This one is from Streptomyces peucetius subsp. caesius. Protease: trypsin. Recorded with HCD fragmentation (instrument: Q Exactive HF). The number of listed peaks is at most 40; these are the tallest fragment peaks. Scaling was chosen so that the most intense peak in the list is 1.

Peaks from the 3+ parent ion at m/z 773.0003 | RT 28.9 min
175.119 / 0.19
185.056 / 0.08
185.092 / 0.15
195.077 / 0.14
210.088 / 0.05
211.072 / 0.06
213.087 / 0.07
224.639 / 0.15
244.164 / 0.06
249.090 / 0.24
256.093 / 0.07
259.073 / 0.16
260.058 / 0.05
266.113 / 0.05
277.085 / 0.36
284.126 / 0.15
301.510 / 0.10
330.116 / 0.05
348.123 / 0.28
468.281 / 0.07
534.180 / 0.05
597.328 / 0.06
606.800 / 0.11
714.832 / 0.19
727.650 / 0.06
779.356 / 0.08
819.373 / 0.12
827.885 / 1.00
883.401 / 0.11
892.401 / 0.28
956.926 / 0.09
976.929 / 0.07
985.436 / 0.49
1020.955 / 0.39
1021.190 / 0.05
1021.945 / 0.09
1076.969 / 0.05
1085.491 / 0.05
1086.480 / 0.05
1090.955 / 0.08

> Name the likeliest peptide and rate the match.
- M(ox)EAGEEPESEAAMAAAEEHRR - 99%

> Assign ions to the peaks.
175.12 y1; 213.09 b2-64; 249.09 a2; 259.07 b2-18; 277.09 b2; 284.13 b3-64; 330.12 b3-18; 348.12 b3; 468.28 y3; 534.18 b5; 597.33 y4; 606.80 y11^2+; 714.83 y13^2+; 779.36 y14^2+; 819.37 y15-17^2+; 827.89 y15^2+; 883.40 y16-18^2+; 892.40 y16^2+; 956.93 y17^2+; 976.93 y18-17^2+; 985.44 y18^2+; 1020.96 y19^2+; 1076.97 y20-17^2+; 1085.49 y20^2+

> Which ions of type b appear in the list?
b2, b3 and b5.

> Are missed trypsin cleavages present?
missed=1; after R20.

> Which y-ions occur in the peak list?
y1, y3, y4, y11, y13, y14, y15, y16, y17, y18, y19 and y20.

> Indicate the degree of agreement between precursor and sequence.
The expected m/z is 772.9988, making the error +1.9 ppm.